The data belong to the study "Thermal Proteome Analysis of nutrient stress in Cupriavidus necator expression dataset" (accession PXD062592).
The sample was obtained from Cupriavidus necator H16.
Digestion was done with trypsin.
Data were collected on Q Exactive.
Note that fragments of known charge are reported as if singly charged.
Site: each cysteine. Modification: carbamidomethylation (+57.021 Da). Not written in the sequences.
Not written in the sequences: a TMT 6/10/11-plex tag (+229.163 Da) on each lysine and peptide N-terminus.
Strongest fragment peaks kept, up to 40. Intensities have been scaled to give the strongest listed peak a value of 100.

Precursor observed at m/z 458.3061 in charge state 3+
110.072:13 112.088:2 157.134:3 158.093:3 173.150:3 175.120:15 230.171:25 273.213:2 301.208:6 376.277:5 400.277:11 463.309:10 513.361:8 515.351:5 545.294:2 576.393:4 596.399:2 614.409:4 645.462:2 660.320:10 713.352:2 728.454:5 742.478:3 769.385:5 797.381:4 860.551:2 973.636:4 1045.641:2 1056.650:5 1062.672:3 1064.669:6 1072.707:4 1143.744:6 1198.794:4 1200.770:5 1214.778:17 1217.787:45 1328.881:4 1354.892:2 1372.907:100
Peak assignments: 112.088 = imm. R-NH3 | 158.093 = y1-NH3 | 175.120 = y1 | 230.171 = tag ion | 273.213 = a1 | 301.208 = b1 | 400.277 = b2 | 513.361 = b3 | 515.351 = y2-NH3 | 596.399 = b4-H2O | 614.409 = b4 | 645.462 = y3 | 728.454 = b5 | 742.478 = y4-NH3 | 860.551 = y5 | 973.636 = y6 | 1072.707 = y7 | 1198.794 = b7 | 1372.907 = p
What it could be:
#1 AVLTNIKR | 0.99
Modifications: only the fixed ones
Formula: C56[13C]8H115N15[15N]2O15
Error: -0.2 ppm
Intensity explained: 57%
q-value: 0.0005
Protein: ABC-type transporter, periplasmic component: HAAT family (H16_A3630, Q0K5N4)
Protein positions: 215-222